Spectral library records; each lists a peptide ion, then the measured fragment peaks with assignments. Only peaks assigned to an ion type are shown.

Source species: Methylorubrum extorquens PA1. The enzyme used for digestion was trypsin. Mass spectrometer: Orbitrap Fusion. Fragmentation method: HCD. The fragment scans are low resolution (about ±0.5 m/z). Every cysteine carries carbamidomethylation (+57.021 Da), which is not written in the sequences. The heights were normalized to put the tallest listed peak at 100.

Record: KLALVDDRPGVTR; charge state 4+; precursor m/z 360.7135
175.18:57% [y1]
224.24:10% [b2-18]
242.11:15% [b2]
276.05:15% [y2]
313.39:21% [b3]
343.28:66% [y6^2]
400.62:56% [y11^3 or y7^2]
426.25:35% [b4]
432.27:10% [y4]
458.40:100% [y8^2]
507.95:11% [y9^2]
529.40:30% [y5]
530.36:13% [y5+i]
Chance of being right: 0.99